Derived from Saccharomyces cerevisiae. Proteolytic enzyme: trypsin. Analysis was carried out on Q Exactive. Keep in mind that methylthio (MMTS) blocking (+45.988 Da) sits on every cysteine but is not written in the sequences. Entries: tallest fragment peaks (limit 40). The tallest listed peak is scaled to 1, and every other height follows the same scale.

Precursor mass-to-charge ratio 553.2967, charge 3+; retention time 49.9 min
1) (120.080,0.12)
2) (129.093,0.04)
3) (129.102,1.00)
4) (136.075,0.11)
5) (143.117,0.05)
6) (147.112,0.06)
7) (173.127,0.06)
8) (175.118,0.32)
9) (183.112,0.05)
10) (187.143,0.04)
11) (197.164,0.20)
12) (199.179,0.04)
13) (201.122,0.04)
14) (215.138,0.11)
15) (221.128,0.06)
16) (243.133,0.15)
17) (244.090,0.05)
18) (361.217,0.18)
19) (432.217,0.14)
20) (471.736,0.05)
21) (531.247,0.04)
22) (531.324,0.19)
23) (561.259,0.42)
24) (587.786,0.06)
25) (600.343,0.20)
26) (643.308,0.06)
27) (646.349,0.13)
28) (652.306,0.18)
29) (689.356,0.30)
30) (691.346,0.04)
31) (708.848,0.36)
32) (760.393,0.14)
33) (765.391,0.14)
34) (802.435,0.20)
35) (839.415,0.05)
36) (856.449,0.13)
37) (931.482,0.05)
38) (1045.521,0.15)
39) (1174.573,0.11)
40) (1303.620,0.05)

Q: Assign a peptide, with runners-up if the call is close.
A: KILEENELKEQER, 0.99

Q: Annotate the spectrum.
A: 175.12 y(1), 432.22 y(3), 561.26 y(4), 689.36 y(5), 802.44 y(6), 931.48 y(7), 1045.52 y(8), 1174.57 y(9), 587.79 y(9)^2, 1303.62 y(10), 652.31 y(10)^2, 708.85 y(11)^2, 765.39 y(12)^2, 856.45 b(7), 643.31 y(10)-H2O^2, 839.42 b(7)-NH3, 215.14 internal LE-CO, 243.13 internal LE, 244.09 internal EN

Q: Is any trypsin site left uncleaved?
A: 2 found, after K1 and K9.

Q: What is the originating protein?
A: Cln three (Cln3) requiring protein (CTR9, A6ZN67), residues 915 to 927.

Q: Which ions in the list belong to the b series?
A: b7.